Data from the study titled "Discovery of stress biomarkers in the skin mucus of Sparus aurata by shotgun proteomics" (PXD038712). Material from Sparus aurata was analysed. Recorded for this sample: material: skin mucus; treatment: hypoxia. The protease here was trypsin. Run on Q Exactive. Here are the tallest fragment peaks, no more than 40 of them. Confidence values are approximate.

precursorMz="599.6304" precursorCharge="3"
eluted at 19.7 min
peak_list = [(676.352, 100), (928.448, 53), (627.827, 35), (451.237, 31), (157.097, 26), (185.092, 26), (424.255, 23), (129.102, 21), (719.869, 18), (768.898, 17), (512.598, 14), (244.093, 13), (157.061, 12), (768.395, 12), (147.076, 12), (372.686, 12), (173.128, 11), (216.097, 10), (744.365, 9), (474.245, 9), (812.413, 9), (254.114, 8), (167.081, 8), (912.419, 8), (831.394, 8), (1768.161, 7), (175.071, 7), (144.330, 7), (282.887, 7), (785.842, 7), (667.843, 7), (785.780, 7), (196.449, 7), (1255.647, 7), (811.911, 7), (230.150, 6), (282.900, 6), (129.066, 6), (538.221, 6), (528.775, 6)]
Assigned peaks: 744.365 (y6) | 372.686 (y6²⁺) | 831.394 (y7) | 928.448 (y8) | 528.775 (y9²⁺) | 627.827 (y11²⁺) | 676.352 (y12²⁺) | 719.869 (y13²⁺) | 768.395 (y14²⁺) | 512.598 (y14³⁺) | 811.911 (y15²⁺) | 175.071 (b2) | 667.843 (y12-NH3²⁺) | 157.061 (b2-H2O) | 244.093 (b3-H2O) | 147.076 (a2) | 157.097 (internal-SP-CO) | 167.081 (internal-SP-H2O) | 185.092 (internal-SP) | 230.150 (internal-TK) | 424.255 (internal-PPTK) | 768.898 (y14²⁺ isotope) | 812.413 (y15²⁺ isotope)
Proposed peptide: SSSPSPPTKPSPSEQQR (99%)
PTMs: none
Molecular formula: C74H121N23O29
Calculated monoisotopic mass: 1795.8701 Da
Precursor mass error: -0.4 ppm
Neutral mass: 1795.869 Da
Residues the ladder does not order: P7-T8, P12-R17